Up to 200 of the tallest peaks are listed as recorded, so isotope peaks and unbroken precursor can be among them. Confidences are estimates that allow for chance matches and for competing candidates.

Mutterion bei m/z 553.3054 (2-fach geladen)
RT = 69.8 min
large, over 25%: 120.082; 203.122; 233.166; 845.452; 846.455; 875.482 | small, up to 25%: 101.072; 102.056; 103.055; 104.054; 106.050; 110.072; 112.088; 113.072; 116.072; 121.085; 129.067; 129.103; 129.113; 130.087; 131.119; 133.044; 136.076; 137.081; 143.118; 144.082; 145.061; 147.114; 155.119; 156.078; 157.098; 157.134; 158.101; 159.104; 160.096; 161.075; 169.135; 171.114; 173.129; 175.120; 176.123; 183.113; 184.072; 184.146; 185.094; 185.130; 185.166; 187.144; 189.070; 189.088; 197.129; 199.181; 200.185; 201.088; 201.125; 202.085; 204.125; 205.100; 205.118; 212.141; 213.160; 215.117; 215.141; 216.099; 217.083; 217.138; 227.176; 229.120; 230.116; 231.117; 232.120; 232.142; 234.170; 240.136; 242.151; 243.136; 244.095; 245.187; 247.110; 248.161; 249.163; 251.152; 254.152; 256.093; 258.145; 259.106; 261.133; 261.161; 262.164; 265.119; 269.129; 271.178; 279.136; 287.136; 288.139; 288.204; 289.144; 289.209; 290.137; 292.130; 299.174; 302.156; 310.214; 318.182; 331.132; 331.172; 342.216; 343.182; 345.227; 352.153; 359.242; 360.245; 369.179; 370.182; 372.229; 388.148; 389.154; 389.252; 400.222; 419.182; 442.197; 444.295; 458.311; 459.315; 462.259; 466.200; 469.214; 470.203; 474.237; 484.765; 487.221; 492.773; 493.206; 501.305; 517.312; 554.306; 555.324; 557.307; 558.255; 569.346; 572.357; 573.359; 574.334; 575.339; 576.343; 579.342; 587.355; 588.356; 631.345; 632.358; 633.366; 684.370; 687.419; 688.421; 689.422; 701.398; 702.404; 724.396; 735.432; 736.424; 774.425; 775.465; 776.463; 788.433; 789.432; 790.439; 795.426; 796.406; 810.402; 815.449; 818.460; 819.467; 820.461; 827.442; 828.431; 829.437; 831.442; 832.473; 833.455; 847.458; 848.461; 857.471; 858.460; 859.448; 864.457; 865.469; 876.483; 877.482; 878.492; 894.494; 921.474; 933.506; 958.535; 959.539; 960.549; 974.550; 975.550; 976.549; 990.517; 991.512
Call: FLGSNEVAIR
Confidence: confident
PTMs: none | Chemical formula: C49H80N14O15 | Theoretical neutral mass: 1104.5928 Da | Species: Candida albicans
Ion assignments:
102.056,immonium E
112.088,immonium R-NH3
120.082,immonium F
121.085,immonium F isotope
129.113,immonium R
143.118,internal LG-CO
145.061,internal GS
157.134,internal AI-CO
171.114,internal LG
175.120,y1
176.123,y1 isotope
184.072,internal SN-H2O
185.130,internal AI
201.125,internal EV-CO
202.085,internal SN
216.099,internal NE-CO
229.120,internal EV
233.166,a2
234.170,a2 isotope
240.136,internal LGS-H2O
244.095,internal NE
258.145,internal LGS
259.106,internal GSN
261.161,b2
262.164,b2 isotope
271.178,y2-NH3
288.204,y2
289.209,y2 isotope
318.182,b3
342.216,y3-NH3
359.242,y3
360.245,y3 isotope
388.148,internal GSNE
389.154,internal GSNE isotope
458.311,y4
459.315,y4 isotope
569.346,y5-H2O
587.355,y5
588.356,y5 isotope
684.370,y6-NH3
701.398,y6
702.404,y6 isotope
788.433,y7
789.432,y7 isotope
790.439,y7 2nd isotope
827.442,y8-H2O
828.431,y8-NH3
829.437,y8-NH3 isotope
845.452,y8
846.455,y8 isotope
847.458,y8 2nd isotope
848.461,y8 3rd isotope
958.535,y9
959.539,y9 isotope
960.549,y9 2nd isotope

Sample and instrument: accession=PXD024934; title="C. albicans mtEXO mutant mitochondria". The origin of the sample is Candida albicans. The sample: material: isolated mitochondria; extract: FASP trypsin digest. Cleaved with trypsin. Data were collected with HCD fragmentation on LTQ Orbitrap Elite.